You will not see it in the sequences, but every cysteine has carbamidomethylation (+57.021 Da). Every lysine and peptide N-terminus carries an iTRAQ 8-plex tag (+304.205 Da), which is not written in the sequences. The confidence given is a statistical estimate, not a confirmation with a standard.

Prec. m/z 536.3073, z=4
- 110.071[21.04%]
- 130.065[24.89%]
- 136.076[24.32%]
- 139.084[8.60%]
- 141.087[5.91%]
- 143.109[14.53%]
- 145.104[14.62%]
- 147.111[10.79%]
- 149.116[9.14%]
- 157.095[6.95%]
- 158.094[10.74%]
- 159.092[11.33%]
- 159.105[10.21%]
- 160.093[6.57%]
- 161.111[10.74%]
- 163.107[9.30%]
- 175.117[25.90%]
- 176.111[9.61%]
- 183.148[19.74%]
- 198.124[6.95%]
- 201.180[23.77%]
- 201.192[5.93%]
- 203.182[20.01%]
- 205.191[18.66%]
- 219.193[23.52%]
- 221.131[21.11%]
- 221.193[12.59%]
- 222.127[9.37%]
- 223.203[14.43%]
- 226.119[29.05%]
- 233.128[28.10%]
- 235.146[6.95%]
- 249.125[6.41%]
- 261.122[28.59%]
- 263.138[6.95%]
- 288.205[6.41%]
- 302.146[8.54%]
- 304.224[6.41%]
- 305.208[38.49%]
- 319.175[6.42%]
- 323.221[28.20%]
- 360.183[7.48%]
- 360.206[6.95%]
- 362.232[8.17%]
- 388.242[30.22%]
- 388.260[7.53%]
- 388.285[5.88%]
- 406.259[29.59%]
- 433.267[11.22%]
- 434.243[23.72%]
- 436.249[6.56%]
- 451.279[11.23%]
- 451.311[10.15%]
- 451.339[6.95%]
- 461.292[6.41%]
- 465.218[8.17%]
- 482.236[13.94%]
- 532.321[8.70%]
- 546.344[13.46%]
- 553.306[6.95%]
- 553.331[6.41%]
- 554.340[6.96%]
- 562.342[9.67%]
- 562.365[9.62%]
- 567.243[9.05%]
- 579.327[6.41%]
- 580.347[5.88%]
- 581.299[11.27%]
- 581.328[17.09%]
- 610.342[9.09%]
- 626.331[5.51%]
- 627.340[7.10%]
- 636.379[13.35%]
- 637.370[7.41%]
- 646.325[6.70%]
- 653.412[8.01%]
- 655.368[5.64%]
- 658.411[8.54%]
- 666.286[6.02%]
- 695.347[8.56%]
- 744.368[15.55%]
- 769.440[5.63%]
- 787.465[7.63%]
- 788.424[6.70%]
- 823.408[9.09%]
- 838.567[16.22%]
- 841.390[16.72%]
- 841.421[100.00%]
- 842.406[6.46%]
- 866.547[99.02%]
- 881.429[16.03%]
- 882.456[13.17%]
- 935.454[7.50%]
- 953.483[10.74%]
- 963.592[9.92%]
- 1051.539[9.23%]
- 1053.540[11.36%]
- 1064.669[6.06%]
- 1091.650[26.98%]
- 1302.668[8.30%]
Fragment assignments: 841.42 [y(7)]; 866.55 [b(2)]; 406.26 [a(1)]; 1091.65 [b(4)]; 175.12 [y(1)]; 136.08 [Imm-Y]; 838.57 [a(2)]; 744.37 [y(6)]; 482.24 [y(4)]; 546.34 [b(4)^2]; 581.30 [y(5)]; 158.09 [y(1)-NH3]; 963.59 [b(3)]; 1051.54 [y(9)]; 823.41 [y(7)-H2O]; 302.15 [y(3)-NH3]; 465.22 [y(4)-NH3]; 160.09 [y(3)^2]; 319.18 [y(3)]
Candidate: EKPQPIPYVYGSR [near certain, 99%]
Modifications: only the fixed ones
Matched intensity: 32%
Backbone bonds with an ion: 9 of 12
Neutral mass: 2141.200 Da
Order not fixed by the main ion series: E1-K2, P5-I6, G11-S12

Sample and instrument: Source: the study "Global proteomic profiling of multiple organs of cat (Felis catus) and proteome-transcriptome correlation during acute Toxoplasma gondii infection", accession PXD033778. organism=Felis catus. The proteins underwent trypsin digestion. Acquisition was done on TripleTOF 5600.